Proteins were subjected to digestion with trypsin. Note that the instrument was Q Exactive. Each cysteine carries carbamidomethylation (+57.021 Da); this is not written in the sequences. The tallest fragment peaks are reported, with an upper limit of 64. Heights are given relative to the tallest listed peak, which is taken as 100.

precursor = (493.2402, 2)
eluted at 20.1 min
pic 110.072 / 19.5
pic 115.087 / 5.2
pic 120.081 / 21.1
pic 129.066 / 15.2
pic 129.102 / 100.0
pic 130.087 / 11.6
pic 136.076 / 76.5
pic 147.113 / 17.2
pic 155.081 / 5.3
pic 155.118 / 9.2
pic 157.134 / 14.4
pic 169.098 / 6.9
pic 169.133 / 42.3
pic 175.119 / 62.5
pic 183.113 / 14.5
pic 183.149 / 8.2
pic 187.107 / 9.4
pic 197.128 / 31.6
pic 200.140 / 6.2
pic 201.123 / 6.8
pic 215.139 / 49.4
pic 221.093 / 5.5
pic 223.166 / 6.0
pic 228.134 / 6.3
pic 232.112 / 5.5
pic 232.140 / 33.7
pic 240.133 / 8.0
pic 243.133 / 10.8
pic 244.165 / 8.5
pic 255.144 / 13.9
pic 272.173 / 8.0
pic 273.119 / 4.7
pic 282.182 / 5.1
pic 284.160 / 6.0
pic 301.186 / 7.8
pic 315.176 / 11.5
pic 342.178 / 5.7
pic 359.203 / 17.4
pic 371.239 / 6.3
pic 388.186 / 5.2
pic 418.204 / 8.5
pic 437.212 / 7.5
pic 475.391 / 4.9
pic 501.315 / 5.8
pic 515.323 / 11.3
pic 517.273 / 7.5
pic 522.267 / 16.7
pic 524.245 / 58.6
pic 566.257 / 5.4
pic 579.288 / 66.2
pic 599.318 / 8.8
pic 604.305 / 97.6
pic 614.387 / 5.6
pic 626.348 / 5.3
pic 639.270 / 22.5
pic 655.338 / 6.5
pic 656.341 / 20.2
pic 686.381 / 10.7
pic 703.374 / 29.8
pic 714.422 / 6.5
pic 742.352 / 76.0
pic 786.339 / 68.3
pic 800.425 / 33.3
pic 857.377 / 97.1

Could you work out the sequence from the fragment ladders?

At charge 2+, a precursor m/z of 493.2402 gives a neutral mass of 984.466 Da.

y-ion series, C-terminus onward, starting at 19.018 (water plus a proton):
y1 175.119: +156.101 = R
y3 437.212: +262.093 = a gap that may be D + F, or M + M (this step gives no order)
y4 524.245: +87.033 = S
y5 639.270: +115.025 = D
y6 786.339: +147.069 = F
y7 857.377: +71.038 = A
Intact peptide (MH+) less the final y ion: 128.10 = K

That gives KAFDS[262.093 Da]R; these steps do not settle the rest.

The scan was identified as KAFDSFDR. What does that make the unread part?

The gap of 262.093 is FD, calculated 262.095.
Calculated mass 984.466 Da; observed 984.466 Da.

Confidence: 99%
Assigned peaks:
mz,ion
120.081,immonium F
175.119,y1
183.113,b2-17
200.140,b2
273.119,y2-17
437.212,y3
524.245,y4
639.270,y5
786.339,y6
857.377,y7